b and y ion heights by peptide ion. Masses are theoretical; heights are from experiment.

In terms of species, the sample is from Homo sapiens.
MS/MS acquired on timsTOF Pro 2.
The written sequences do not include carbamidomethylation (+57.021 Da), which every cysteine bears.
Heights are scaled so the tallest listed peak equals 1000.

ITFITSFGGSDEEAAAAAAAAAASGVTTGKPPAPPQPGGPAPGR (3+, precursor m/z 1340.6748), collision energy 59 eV
<pre>
329.193 / 585 = y3
362.207 / 831 = b3
475.292 / 720 = b4
576.339 / 737 = b5
611.326 / 508 = y7
648.346 / 796 = y14 2+
663.371 / 576 = b6
708.379 / 898 = y8
791.428 / 1000 = y17 2+
810.440 / 780 = b7
841.952 / 610 = y18 2+
867.461 / 517 = b8
924.483 / 627 = b9
1011.515 / 458 = b10
1030.543 / 534 = y11
1034.550 / 822 = y23 2+
1105.587 / 415 = y25 2+
1176.625 / 652 = y27 2+
1283.180 / 288 = y30 2+
1295.686 / 203 = y14
1318.699 / 500 = y31 2+
1383.220 / 678 = y32 2+
1505.255 / 229 = y34 2+
1605.792 / 704 = y37 2+
</pre>

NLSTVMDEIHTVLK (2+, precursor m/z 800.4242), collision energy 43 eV
<pre>
228.134 / 650 = b2
315.166 / 540 = b3
416.214 / 380 = b4
460.313 / 279 = y4
515.282 / 583 = b5
597.372 / 300 = y5
710.456 / 291 = y6
761.350 / 228 = b7
839.499 / 228 = y7
954.525 / 295 = y8
1085.566 / 1000 = y9
1140.535 / 329 = b10
1184.634 / 354 = y10
1241.583 / 181 = b11
1285.682 / 84 = y11
1340.651 / 181 = b12
1372.714 / 616 = y12
</pre>

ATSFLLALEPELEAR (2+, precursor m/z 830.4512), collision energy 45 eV
<pre>
246.156 / 77 = y2
260.124 / 32 = b3
375.199 / 81 = y3
407.193 / 164 = b4
488.283 / 66 = y4
520.277 / 132 = b5
617.325 / 75 = y5
633.361 / 228 = b6
704.398 / 189 = b7
714.378 / 1000 = y6
817.482 / 69 = b8
843.421 / 686 = y7
946.524 / 46 = b9
956.505 / 579 = y8
1027.542 / 968 = y9
1140.626 / 426 = y10
1172.620 / 19 = b11
1253.710 / 78 = y11
1400.778 / 48 = y12
1487.810 / 4 = y13
</pre>

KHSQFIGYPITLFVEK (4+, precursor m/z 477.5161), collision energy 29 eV
<pre>
371.206 / 510 = b6 2+
375.224 / 1000 = y3
399.716 / 441 = b7 2+
473.784 / 520 = y8 2+
481.248 / 416 = b8 2+
481.252 / 569 = b4
522.292 / 515 = y4
529.775 / 401 = b9 2+
583.826 / 267 = y10 2+
586.317 / 129 = b10 2+
628.320 / 337 = b5
635.376 / 535 = y5
636.840 / 797 = b11 2+
736.424 / 644 = y6
741.404 / 356 = b6
798.426 / 549 = b7
821.448 / 129 = y14 2+
849.508 / 282 = y7
946.561 / 381 = y8
961.489 / 748 = b8
1272.674 / 238 = b11
</pre>

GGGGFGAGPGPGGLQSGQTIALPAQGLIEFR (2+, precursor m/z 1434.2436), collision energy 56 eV
<pre>
175.119 / 68 = y1
322.187 / 1000 = y2
451.230 / 371 = y3
564.314 / 674 = y4
658.294 / 371 = b9
715.316 / 417 = b10
734.420 / 182 = y6
862.478 / 333 = y7
869.390 / 364 = b12
1030.568 / 629 = y9
1143.652 / 439 = y10
1214.689 / 636 = y11
1439.666 / 99 = b18
1613.901 / 561 = y15
</pre>